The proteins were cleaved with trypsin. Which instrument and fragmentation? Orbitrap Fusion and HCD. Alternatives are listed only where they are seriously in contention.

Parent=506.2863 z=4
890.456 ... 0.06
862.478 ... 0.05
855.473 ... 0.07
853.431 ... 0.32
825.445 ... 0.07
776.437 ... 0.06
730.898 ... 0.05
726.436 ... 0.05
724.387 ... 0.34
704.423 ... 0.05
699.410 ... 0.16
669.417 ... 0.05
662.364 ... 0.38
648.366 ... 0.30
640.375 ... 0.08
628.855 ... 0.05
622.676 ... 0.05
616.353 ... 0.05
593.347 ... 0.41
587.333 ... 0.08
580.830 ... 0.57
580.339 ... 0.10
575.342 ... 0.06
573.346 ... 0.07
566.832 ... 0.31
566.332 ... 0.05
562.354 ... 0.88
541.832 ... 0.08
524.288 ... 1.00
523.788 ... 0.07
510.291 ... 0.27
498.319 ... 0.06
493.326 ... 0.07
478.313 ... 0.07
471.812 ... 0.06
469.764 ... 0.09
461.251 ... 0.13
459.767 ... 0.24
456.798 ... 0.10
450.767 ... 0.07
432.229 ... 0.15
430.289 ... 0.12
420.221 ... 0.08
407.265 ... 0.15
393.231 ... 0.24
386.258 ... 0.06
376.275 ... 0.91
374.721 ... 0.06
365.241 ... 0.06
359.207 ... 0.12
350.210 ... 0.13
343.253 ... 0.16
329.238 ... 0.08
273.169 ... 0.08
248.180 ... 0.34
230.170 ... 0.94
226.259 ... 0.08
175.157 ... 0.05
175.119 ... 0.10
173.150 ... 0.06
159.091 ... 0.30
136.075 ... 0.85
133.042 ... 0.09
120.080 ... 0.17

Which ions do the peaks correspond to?
136.075 is imm. Y | 159.091 is imm. W | 230.170 is whole tag | 273.169 is y(2)-NH3++ | 350.210 is y(3)++ | 376.275 is y(1) | 432.229 is b(2) | 459.767 is b(4)++ | 524.288 is b(5)++ | 562.354 is y(2) | 580.830 is b(6)++ | 616.353 is internal EK[TMT6plex]E | 662.364 is b(7)++ | 699.410 is y(3) | 730.898 is b(8)++ | 862.478 is y(4)

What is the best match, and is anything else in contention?
[TMT6plex]-SDEK[TMT6plex]EIYHWK[TMT6plex] [0.99]

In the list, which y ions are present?
y1, y2, y3 and y4.

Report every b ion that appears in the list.
b2, b4, b5, b6, b7 and b8.

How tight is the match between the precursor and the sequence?
Against the calculated m/z of 506.2870, the error is -1.5 ppm.